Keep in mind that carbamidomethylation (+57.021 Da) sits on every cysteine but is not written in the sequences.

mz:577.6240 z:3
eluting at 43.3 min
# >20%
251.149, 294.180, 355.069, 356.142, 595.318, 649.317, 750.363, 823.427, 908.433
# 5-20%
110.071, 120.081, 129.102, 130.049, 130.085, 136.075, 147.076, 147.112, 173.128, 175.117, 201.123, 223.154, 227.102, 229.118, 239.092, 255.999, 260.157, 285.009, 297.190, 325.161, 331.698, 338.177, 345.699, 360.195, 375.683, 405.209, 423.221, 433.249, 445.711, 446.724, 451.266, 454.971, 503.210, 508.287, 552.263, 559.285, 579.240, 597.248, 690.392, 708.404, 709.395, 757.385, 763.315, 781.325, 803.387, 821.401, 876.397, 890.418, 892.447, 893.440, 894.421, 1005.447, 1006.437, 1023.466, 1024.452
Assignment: HLSIGSLN(+0.98)SATPEEFK
Assignment confidence: 99%
Modified residues: deamidation on N8 | From protein: NADP-dependent oxidoreductase domain-containing protein 1 (NOXRED1, Q6NXP6) | Residues: 63-78 | Observed mass: 1729.850 Da | Stretches of unproven order: H1-L2
Ions assigned:
  110.07 imm H
  120.08 imm F
  129.10 y1-H2O
  130.09 y1-NH3
  147.11 y1
  173.13 internal-LS-CO
  201.12 internal-LS
  223.15 a2
  227.10 internal-PE
  229.12 internal-LN(+0.98)
  251.15 b2
  294.18 y2
  325.16 y5(2+)
  338.18 b3
  345.70 b7-H2O(2+)
  356.14 internal-PEE
  375.68 y6(2+)
  405.21 y3-H2O
  423.22 y3
  445.71 y8-H2O(2+)
  446.72 b9-H2O(2+)
  451.27 b4
  503.21 internal-PEEF
  508.29 b5
  552.26 y4
  595.32 b6
  649.32 y5
  690.39 b7-H2O
  708.40 b7
  750.36 y6
  803.39 y7-H2O
  821.40 y7
  823.43 b8
  890.42 y8-H2O
  892.45 b9-H2O
  893.44 b9-NH3
  908.43 y8
  1005.45 y9-H2O
  1006.44 y9-NH3
  1023.47 y9

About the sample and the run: Species sampled: Homo sapiens. Proteolysis was carried out with trypsin. Fragmentation technique: HCD.